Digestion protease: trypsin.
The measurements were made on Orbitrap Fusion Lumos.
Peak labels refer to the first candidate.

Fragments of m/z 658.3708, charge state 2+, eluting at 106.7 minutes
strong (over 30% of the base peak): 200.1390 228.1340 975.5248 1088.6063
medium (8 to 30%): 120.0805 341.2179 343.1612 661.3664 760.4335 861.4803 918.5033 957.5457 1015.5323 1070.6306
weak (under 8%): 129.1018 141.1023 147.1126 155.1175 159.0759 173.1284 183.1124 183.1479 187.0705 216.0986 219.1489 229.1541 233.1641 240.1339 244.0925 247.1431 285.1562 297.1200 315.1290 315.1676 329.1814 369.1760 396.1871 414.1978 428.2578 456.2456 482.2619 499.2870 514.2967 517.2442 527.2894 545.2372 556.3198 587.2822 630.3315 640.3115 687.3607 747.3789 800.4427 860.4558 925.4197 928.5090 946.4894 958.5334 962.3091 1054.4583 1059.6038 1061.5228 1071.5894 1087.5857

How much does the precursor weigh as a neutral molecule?
Subtract 1.00728 from the m/z and multiply the result by 2: 1314.727 Da.

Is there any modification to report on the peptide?
The answer is no.

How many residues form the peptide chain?
A total of 12 residues.

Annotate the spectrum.
y2: 229.1541
y4: 514.2967
y5: 661.3664
y6: 760.4335
y7: 861.4803
y8: 918.5033
y9: 975.5248
y10: 1088.6063
b2: 228.1340
b3: 341.2179
b10: 1087.5857
y10-NH3: 1071.5894
a2: 200.1390
internal GT: 159.0759
internal GGT: 216.0986
internal VF-CO: 219.1489
internal VF: 247.1431
internal GGTV: 315.1676
internal LGGT: 329.1814
Imm-F: 120.0805

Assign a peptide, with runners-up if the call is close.
NILGGTVFREPI
Confidence in the match: 0.99

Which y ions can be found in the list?
y2, y4, y5, y6, y7, y8, y9 and y10.

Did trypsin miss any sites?
missed=1; after R9.

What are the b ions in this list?
b2, b3 and b10.